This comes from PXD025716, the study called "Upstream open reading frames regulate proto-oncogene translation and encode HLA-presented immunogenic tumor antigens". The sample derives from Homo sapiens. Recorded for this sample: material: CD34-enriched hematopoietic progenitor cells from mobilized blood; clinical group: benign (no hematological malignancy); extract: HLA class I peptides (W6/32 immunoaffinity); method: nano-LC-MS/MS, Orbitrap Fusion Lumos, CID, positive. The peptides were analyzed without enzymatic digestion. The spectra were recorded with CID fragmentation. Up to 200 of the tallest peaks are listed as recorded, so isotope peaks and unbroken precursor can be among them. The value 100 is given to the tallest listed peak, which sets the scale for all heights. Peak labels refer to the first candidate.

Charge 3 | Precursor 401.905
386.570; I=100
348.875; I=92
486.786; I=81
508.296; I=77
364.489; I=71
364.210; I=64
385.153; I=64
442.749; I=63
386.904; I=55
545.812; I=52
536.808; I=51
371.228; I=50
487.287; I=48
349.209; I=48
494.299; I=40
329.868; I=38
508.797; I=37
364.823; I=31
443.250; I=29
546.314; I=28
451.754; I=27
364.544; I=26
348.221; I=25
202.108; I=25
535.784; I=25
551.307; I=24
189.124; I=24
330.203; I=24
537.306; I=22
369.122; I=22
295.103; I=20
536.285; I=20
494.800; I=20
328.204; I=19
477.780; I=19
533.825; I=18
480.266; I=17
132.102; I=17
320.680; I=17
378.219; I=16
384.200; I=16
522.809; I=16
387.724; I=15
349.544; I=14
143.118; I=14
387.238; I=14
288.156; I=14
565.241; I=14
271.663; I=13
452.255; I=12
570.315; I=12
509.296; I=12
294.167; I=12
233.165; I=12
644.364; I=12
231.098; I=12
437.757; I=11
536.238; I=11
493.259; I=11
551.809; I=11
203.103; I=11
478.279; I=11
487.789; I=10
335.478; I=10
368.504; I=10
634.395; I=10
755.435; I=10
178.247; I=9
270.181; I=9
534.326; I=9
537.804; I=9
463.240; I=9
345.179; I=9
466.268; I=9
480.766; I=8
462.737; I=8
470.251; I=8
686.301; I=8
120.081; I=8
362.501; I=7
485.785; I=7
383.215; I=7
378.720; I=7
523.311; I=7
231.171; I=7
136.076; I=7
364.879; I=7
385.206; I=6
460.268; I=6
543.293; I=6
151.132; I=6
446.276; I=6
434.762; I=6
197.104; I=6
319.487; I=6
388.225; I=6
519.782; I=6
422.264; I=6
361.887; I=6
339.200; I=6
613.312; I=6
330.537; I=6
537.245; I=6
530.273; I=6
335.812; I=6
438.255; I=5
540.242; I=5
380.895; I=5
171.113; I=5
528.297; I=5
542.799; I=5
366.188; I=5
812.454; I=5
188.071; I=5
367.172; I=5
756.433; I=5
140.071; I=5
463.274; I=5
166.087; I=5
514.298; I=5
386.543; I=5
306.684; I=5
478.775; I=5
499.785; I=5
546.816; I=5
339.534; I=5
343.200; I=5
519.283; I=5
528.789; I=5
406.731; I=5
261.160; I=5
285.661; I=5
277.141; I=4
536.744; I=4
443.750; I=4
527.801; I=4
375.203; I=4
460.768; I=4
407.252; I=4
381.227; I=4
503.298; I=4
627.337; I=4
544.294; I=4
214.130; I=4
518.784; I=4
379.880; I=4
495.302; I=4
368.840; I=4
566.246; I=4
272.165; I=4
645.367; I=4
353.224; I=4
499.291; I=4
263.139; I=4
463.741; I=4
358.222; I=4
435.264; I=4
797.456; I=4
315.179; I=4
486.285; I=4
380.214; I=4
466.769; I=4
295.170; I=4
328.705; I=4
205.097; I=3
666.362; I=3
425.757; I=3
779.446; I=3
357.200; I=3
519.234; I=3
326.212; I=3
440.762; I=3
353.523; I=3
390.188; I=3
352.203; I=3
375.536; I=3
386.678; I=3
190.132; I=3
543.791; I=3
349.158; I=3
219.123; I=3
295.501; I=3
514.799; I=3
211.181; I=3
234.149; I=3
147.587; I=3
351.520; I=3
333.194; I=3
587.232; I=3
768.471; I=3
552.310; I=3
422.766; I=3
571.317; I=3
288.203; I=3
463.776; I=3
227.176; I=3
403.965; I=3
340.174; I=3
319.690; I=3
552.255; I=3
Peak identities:
ion	m/z
y1 +L	132.102
y2 +G	189.124
y6	634.395
y7 +Y	797.456
y9++ +RI	533.825
b2 +HR	294.167
b2++	147.587
b3 +I	407.252
b4 +Y	570.315
b4++	285.661
b5 +G	627.337
b6 +K	755.435
b6++	378.219
b7++ +F	451.754
b8++ +L	508.296
b9++ +G	536.808
y2-H2O	171.113
b2-NH3	277.141
b7-H2O++	442.749
b8-H2O++	499.291
b8-NH3++	499.785
b9-H2O++	527.801
b9-NH3++	528.297
internal-GKF	333.194
internal-GKFL	446.276
imm(F)	120.081
imm(Y)	136.076
b2 13C	295.170
b6++ 13C	378.720
b7-H2O++ 13C	443.250
b7-H2O++ 13C2	443.750
b7++ 13C	452.255
b8++ 13C	508.797
b8++ 13C2	509.296
y9++ 13C	534.326
b9++ 13C	537.306
b9++ 13C2	537.804
b4 13C	571.317
b6 13C	756.433
Proposed sequence: HRIYGKFLGL [99%]
Calculated mass: 1202.6924 Da